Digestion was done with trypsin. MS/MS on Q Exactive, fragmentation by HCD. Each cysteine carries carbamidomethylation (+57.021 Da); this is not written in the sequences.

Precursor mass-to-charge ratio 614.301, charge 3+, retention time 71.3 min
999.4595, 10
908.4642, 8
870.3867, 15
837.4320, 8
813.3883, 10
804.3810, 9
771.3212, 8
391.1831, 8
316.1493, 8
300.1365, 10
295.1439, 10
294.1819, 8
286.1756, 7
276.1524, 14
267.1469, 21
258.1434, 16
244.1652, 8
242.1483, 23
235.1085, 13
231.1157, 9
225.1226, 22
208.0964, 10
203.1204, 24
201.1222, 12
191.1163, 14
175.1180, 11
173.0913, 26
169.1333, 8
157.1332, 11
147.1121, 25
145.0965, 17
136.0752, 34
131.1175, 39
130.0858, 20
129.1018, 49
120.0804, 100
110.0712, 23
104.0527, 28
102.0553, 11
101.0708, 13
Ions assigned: 147.1121 is y1, 276.1524 is y2, 391.1831 is y3, 771.3212 is y6, 870.3867 is y7, 242.1483 is b2, 129.1018 is y1-H2O, 130.0858 is y1-NH3, 258.1434 is y2-H2O, 225.1226 is b2-NH3, 286.1756 is internal TAL, 316.1493 is internal LSD, 101.0708 is imm(Q), 102.0553 is imm(E), 110.0712 is imm(H)
Leading candidate: LQTALSDLEVENHDEK
Estimated probability: 0.90
Mods: none
Molecular formula: C77H125N21O31
Calculated monoisotopic mass: 1839.8850 Da
Share of listed intensity explained: 36%
Bond coverage: 6 of 15
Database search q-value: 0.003
Order taken from the database: L1-Q2, T3-E9, E11-H13